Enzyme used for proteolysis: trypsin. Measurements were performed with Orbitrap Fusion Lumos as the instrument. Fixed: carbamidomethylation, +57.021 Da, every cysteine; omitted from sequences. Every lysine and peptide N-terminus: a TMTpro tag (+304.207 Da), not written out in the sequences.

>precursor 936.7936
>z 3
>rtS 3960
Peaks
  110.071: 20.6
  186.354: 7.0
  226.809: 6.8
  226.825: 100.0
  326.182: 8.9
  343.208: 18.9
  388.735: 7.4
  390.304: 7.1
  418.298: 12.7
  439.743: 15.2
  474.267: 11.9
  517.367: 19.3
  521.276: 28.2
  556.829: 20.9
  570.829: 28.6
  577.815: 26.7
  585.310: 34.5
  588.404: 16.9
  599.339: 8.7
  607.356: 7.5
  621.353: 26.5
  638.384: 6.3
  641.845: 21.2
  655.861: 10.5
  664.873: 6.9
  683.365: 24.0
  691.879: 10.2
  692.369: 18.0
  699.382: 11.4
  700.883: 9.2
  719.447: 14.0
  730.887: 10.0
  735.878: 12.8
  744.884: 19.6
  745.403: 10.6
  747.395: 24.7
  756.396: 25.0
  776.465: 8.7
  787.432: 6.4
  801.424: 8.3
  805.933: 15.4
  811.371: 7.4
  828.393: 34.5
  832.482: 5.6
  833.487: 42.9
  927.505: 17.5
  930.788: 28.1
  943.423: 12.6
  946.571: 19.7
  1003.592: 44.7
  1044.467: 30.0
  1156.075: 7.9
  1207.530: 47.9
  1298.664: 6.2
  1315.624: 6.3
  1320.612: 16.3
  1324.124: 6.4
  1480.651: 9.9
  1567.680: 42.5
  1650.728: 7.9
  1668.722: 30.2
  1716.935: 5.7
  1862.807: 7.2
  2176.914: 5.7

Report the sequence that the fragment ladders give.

Since the precursor at m/z 936.7936 has charge 3+, its neutral mass is 2807.359 Da.

Starting from water plus a proton (19.018), the y series reads from the C-terminus:
y? 343.208: +324.190 = a gap (residues unknown)
y? 585.310: +242.102 = a gap that may be N + Q (this step gives no order)
y? 828.393: +243.083 = a gap that may be D + Q, or E + N, or G + W (this step gives no order)
y? 943.423: +115.030 = D
y? 1044.467: +101.044 = T
y? 1207.530: +163.063 = Y
y? 1320.612: +113.082 = L/I
y? 1480.651: +160.039 = C(+57.02)
y? 1567.680: +87.029 = S
y? 1668.722: +101.042 = T
y? 1862.807: +194.085 = a gap that may be G + H (this step gives no order)
Difference between MH+ and the last y ion: 945.56 = a gap (residues unknown)

The b ions, taken from the N-terminus, build up from a proton (1.007):
b1 418.298: +417.291 = L/I with the terminal +304.21
b2 517.367: +99.069 = V
b3 588.404: +71.037 = A
b4 719.447: +131.043 = M
b5 776.465: +57.018 = G
b6 833.487: +57.022 = G
b7 946.571: +113.084 = L/I
b8 1003.592: +57.021 = G

From b 1003.592, y 1668.722 and the neutral mass: 137.06 = H

Sequence with mass gaps: LVAMGGLGHTSCLYTD[243.083 Da][242.102 Da][324.190 Da]. L stands for leucine or isoleucine, which have the same mass.

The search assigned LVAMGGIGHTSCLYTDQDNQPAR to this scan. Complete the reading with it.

Gap 243.083 -> QD (243.086)
Gap 242.102 -> NQ (242.102)
Gap 324.190 -> PAR (324.191)
The peptide's calculated mass is 2807.366 Da.

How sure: very high, 99%
Peaks accounted for: 110.071 is H immonium, 326.182 is y3-NH3, 343.208 is y3, 390.304 is a1, 418.298 is b1, 517.367 is b2, 570.829 is b9++, 585.310 is y5, 588.404 is b3, 621.353 is b10++, 655.861 is b11-H2O++, 664.873 is b11++, 719.447 is b4, 735.878 is b12-H2O++, 744.884 is b12++, 776.465 is b5, 801.424 is b13++, 811.371 is y7-NH3, 828.393 is y7, 833.487 is b6, 930.788 is precursor-H2O+++, 943.423 is y8, 946.571 is b7, 1003.592 is b8, 1044.467 is y9, 1207.530 is y10, 1320.612 is y11, 1480.651 is y12, 1567.680 is y13, 1650.728 is y14-H2O, 1668.722 is y14, 1862.807 is y16